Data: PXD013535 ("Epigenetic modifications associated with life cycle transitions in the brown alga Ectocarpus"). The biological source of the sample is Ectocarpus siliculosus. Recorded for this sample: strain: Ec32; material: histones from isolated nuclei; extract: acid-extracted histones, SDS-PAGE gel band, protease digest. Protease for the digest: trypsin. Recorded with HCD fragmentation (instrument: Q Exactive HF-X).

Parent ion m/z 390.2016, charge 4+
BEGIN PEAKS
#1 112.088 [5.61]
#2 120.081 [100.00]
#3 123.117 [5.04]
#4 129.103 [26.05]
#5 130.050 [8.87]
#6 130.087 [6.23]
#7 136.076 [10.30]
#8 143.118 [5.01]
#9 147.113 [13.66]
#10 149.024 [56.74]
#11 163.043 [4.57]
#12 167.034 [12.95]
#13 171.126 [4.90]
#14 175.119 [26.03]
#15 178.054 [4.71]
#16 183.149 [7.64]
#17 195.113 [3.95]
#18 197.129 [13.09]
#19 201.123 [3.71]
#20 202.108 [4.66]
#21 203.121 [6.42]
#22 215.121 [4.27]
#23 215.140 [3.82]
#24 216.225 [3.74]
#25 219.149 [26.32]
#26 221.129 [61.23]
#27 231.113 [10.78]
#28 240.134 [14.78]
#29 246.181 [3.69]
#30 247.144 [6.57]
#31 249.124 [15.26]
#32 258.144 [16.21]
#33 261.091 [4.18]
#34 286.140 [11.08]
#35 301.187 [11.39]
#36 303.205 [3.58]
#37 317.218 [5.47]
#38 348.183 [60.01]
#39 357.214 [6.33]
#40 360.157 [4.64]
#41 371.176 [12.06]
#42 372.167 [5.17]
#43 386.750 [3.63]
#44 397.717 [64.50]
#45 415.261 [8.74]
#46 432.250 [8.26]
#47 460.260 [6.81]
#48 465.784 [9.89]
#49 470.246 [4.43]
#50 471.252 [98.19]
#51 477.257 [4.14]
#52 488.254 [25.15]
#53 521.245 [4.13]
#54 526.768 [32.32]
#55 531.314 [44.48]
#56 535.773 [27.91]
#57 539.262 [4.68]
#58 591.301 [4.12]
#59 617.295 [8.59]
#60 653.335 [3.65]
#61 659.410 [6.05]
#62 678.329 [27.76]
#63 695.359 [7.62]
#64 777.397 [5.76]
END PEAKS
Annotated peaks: 175.119 = y1, 695.359 = y5, 348.183 = y5^2+, 397.717 = y6^2+, 471.252 = y7^2+, 535.773 = y8^2+, 258.144 = b2, 488.254 = b4, 617.295 = b5, 477.257 = y3-NH3, 591.301 = y4-NH3, 678.329 = y5-NH3, 777.397 = y6-NH3, 526.768 = y8-H2O^2+, 240.134 = b2-H2O, 371.176 = b3-H2O, 470.246 = b4-H2O, 460.260 = a4, 219.149 = int. FV-CO, 247.144 = int. FV, 261.091 = int. EM, 360.157 = int. EMV, 521.245 = int. SNYR, 112.088 = R-NH3 immonium, 120.081 = F immonium, 136.076 = Y immonium
Sequences that fit:
  KEMVEFVSNYRR, very strong, 99%
Calculated monoisotopic mass: 1556.7769 Da
Precursor mass error: +0.2 ppm
Share of listed intensity explained: 59%
Taxon: Ectocarpus siliculosus
Precursor neutral mass: 1556.777 Da